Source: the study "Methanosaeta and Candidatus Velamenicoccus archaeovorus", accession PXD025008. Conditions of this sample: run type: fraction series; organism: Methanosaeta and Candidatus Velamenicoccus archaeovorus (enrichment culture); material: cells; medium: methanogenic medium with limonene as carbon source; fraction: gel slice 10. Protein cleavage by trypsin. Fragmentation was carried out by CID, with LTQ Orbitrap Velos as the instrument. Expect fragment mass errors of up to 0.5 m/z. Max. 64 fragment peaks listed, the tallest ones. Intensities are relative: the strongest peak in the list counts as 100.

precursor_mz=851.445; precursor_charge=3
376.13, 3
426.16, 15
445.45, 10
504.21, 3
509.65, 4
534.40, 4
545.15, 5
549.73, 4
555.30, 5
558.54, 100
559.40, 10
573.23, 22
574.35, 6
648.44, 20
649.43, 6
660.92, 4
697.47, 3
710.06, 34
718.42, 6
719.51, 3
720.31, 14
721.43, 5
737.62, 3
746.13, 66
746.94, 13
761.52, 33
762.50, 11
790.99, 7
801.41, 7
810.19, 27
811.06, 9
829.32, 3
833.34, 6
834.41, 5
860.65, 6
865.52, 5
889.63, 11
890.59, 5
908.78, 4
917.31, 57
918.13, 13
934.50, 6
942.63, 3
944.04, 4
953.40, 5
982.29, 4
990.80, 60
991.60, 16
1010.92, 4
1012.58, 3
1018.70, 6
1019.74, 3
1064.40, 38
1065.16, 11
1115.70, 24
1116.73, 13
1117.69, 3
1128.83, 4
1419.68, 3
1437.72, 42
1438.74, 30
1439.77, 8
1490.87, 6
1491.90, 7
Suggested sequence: [Gln->pyro-Glu]-QAGGEFFLTKPYDPEKLNFVLR
Confidence: 99%
Modified residues: cyclisation to pyroglutamate on the N-terminus
Monoisotopic mass: 2551.3111 Da
Matched intensity: 81%
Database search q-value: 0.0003
Stretches of unproven order: Q1-G4, Y12-D13, F19-R22
Explained peaks: 534.40: y4 | 648.44: y5 | 761.52: y6 | 889.63: y7 | 445.45: y7²⁺ | 1018.70: y8 | 1115.70: y9 | 558.54: y9²⁺ | 697.47: y11²⁺ | 1490.87: y12 | 746.13: y12²⁺ | 810.19: y13²⁺ | 860.65: y14²⁺ | 917.31: y15²⁺ | 990.80: y16²⁺ | 1064.40: y17²⁺ | 710.06: y17³⁺ | 1128.83: y18²⁺ | 426.16: b5 | 573.23: b6 | 720.31: b7 | 833.34: b8 | 934.50: b9 | 1437.72: b13 | 555.30: b6-H2O | 1419.68: b13-H2O | 944.04: b17-H2O²⁺ | 574.35: b6 M+1 | 649.43: y5 M+1 | 721.43: b7 M+1 | 762.50: y6 M+1 | 890.59: y7 M+1 | 1019.74: y8 M+1 | 1116.73: y9 M+1 | 1438.74: b13 M+1 | 1491.90: y12 M+1